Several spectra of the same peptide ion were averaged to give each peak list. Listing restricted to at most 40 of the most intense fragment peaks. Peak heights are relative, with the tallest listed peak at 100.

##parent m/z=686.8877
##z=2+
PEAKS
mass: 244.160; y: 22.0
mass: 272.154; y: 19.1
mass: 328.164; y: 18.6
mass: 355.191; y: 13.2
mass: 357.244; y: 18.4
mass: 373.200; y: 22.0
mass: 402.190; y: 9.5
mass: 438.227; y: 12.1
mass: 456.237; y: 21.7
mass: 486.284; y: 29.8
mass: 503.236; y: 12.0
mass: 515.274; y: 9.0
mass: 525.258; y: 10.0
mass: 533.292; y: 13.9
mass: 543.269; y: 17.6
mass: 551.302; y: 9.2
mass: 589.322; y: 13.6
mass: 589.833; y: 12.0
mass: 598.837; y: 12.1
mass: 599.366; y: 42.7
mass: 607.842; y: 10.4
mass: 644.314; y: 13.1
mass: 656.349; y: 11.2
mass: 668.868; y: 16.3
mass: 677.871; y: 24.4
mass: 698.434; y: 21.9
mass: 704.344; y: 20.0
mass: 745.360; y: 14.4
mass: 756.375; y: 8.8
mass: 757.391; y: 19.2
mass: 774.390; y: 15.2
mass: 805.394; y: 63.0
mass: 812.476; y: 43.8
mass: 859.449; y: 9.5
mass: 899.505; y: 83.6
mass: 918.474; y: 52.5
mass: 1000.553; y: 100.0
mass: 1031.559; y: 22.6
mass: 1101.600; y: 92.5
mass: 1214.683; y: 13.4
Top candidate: SALTTSNVIELPK (almost certain, 99%)
Mods: none
Elemental formula: C60H105N15O21
Matched intensity: 65%
Bonds covered: 10 of 12
Residues the ladder does not order: S1-A2, P12-K13
What each peak is: 244.16 (y2), 272.15 (b3), 355.19 (b4-H2O), 357.24 (y3), 373.20 (b4), 402.19 (internal TSNV), 456.24 (b5-H2O), 486.28 (y4), 543.27 (b6-H2O), 551.30 (y10^2), 598.84 (y11-H2O^2), 599.37 (y5), 607.84 (y11^2), 677.87 (p-H2O^2), 698.43 (y6), 756.38 (b8-H2O), 774.39 (b8), 812.48 (y7), 899.51 (y8), 1000.55 (y9), 1101.60 (y10), 1214.68 (y11)

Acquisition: This one is from Zea mays. Peptides were fragmented with CID.